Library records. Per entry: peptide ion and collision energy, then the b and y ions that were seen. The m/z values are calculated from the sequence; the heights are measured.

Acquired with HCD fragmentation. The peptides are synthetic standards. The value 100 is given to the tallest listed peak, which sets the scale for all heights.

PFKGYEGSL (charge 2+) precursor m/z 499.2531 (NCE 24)
- {132.102, 69%} <y1>
- {219.134, 59%} <y2>
- {245.128, 32%} <b2>
- {276.155, 20%} <y3>
- {361.679, 9%} <b6²⁺>
- {373.223, 21%} <b3>
- {390.190, 8%} <b7²⁺>
- {405.198, 17%} <y4>
- {430.245, 6%} <b4>
- {433.706, 91%} <b8²⁺>
- {593.308, 21%} <b5>
- {625.283, 8%} <y6>
- {722.351, 57%} <b6>
- {753.378, 75%} <y7>
- {779.372, 60%} <b7>
- {866.404, 100%} <b8>
- {900.446, 99%} <y8>

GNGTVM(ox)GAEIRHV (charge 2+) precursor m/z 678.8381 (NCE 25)
- {255.145, 34%} <y2>
- {330.141, 18%} <b4>
- {411.246, 29%} <y3>
- {464.737, 27%} <y8²⁺>
- {514.271, 22%} <y9²⁺>
- {524.330, 47%} <y4>
- {564.795, 35%} <y10²⁺>
- {593.306, 84%} <y11²⁺>
- {620.299, 85%} <b12²⁺>
- {650.327, 19%} <y12²⁺>
- {653.373, 36%} <y5>
- {781.432, 99%} <y7>
- {928.467, 100%} <y8>
- {1027.535, 24%} <y9>
- {1102.531, 21%} <b11>

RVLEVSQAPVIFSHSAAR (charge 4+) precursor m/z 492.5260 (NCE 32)
- {175.119, 8%} <y1>
- {246.156, 2%} <y2>
- {249.655, 3%} <b4²⁺>
- {256.177, 4%} <b2>
- {271.146, 5%} <y5²⁺>
- {299.190, 5%} <b5²⁺>
- {314.662, 7%} <y6²⁺>
- {317.193, 5%} <y3>
- {342.706, 12%} <b6²⁺>
- {362.201, 28%} <y10³⁺>
- {369.261, 14%} <b3>
- {385.880, 1%} <y11³⁺>
- {388.196, 17%} <y7²⁺>
- {404.225, 17%} <y4>
- {406.735, 2%} <b7²⁺>
- {442.253, 7%} <b8²⁺>
- {444.738, 39%} <y8²⁺>
- {494.272, 17%} <y9²⁺>
- {498.303, 100%} <b4>
- {541.284, 18%} <y5>
- {542.799, 80%} <y10²⁺>
- {578.317, 20%} <y11²⁺>
- {597.372, 56%} <b5>
- {628.316, 40%} <y6>
- {684.404, 19%} <b6>
- {685.862, 1%} <y13²⁺>
- {775.385, 55%} <y7>
- {812.462, 29%} <b7>
- {883.500, 10%} <b8>
- {888.469, 37%} <y8>
- {987.537, 8%} <y9>
- {1084.590, 7%} <y10>

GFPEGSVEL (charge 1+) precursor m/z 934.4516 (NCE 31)
- {261.145, 8%} <y2>
- {302.150, 16%} <b3>
- {431.193, 50%} <b4>
- {488.214, 32%} <b5>
- {575.246, 34%} <b6>
- {674.314, 27%} <b7>
- {730.362, 100%} <y7>
- {803.357, 30%} <b8>

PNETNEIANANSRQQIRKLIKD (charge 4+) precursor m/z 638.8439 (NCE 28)
- {134.045, 26%} <y1>
- {212.103, 81%} <b2>
- {262.140, 36%} <y2>
- {341.146, 48%} <b3>
- {442.193, 12%} <b4>
- {556.236, 7%} <b5>
- {561.992, 7%} <y14³⁺>
- {585.671, 45%} <y15³⁺>
- {623.366, 33%} <y16³⁺>
- {666.380, 36%} <y17³⁺>
- {685.279, 43%} <b6>
- {704.394, 50%} <y18³⁺>
- {726.717, 7%} <b19³⁺>
- {738.077, 74%} <y19³⁺>
- {749.944, 10%} <y12²⁺>
- {764.412, 43%} <b20³⁺>
- {781.091, 98%} <y20³⁺>
- {785.463, 12%} <y13²⁺>
- {798.363, 10%} <b7>
- {807.110, 7%} <b21³⁺>
- {819.105, 100%} <y21³⁺>
- {842.484, 43%} <y14²⁺>
- {878.003, 71%} <y15²⁺>
- {934.545, 24%} <y16²⁺>
- {999.066, 12%} <y17²⁺>
- {1056.088, 12%} <y18²⁺>
- {1106.611, 7%} <y19²⁺>

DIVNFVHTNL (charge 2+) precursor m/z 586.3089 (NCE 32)
- {132.102, 8%} <y1>
- {229.118, 100%} <b2>
- {328.187, 11%} <b3>
- {347.193, 3%} <y3>
- {442.230, 3%} <b4>
- {484.251, 68%} <y4>
- {583.320, 14%} <y5>
- {589.298, 5%} <b5>
- {730.388, 19%} <y6>
- {825.425, 3%} <b7>
- {844.431, 43%} <y7>
- {926.473, 14%} <b8>
- {943.500, 38%} <y8>

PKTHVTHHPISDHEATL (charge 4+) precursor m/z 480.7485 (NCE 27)
- {132.102, 48%} <y1>
- {226.155, 25%} <b2>
- {232.634, 9%} <b4²⁺>
- {233.150, 58%} <y2>
- {282.169, 18%} <b5²⁺>
- {313.503, 8%} <b8³⁺>
- {332.692, 4%} <b6²⁺>
- {345.854, 5%} <b9³⁺>
- {383.549, 4%} <b10³⁺>
- {401.222, 15%} <b7²⁺>
- {464.262, 11%} <b4>
- {469.751, 86%} <b8²⁺>
- {486.244, 5%} <y13³⁺>
- {491.746, 35%} <y9²⁺>
- {496.588, 42%} <b13³⁺>
- {539.602, 93%} <b14³⁺>
- {560.275, 5%} <y10²⁺>
- {563.281, 100%} <b15³⁺>
- {565.613, 4%} <y15³⁺>
- {596.964, 34%} <b16³⁺>
- {675.849, 30%} <b12²⁺>
- {679.328, 14%} <y12²⁺>
- {744.379, 22%} <b13²⁺>
- {772.347, 13%} <y7>
- {801.437, 14%} <b7>
- {938.495, 5%} <b8>
- {982.484, 6%} <y9>